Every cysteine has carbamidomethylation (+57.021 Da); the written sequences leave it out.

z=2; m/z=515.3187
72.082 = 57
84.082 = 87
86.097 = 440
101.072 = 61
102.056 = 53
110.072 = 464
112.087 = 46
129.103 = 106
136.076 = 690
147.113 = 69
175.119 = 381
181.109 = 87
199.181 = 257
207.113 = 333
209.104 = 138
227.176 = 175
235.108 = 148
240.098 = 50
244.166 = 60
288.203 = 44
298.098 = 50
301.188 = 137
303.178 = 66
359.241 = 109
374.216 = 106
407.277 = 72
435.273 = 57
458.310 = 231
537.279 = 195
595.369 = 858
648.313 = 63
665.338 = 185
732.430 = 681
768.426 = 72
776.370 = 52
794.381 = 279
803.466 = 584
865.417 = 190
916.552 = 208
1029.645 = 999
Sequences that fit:
1) LLAHHVALR | secure, 99%
PTMs: none; Formula: C47H80N16O10; Mass error: -1.4 ppm; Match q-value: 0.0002; Protein match: DUF6895 domain-containing protein (SRIMR7_36805, A0ABY3ZC97); Location: 121-129; Neutral mass: 1028.623 Da; Order not fixed by the main ion series: none
Fragment matches:
72.082 = 57 Imm-V
84.082 = 87 unassigned
86.097 = 440 Imm-L/I
101.072 = 61 unassigned
102.056 = 53 unassigned
110.072 = 464 Imm-H
112.087 = 46 Imm-R-17
129.103 = 106 unassigned
136.076 = 690 unassigned
147.113 = 69 unassigned
175.119 = 381 y1
181.109 = 87 int(AH-28)
199.181 = 257 a2
207.113 = 333 unassigned
209.104 = 138 int(AH)
227.176 = 175 b2
235.108 = 148 unassigned
240.098 = 50 unassigned
244.166 = 60 unassigned
288.203 = 44 y2
298.098 = 50 unassigned
301.188 = 137 unassigned
303.178 = 66 unassigned
359.241 = 109 y3
374.216 = 106 unassigned
407.277 = 72 a4
435.273 = 57 b4
458.310 = 231 y4
537.279 = 195 unassigned
595.369 = 858 y5
648.313 = 63 unassigned
665.338 = 185 unassigned
732.430 = 681 y6
768.426 = 72 unassigned
776.370 = 52 unassigned
794.381 = 279 unassigned
803.466 = 584 y7
865.417 = 190 unassigned
916.552 = 208 y8
1029.645 = 999 unassigned

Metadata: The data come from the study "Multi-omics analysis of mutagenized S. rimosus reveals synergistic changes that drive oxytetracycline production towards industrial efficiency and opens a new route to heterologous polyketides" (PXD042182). organism=Streptomyces rimosus subsp. rimosus. Conditions of this sample: material: cells. The proteins were cleaved with trypsin. Recorded on Q Exactive HF. Note that fragments of known charge are reported as if singly charged.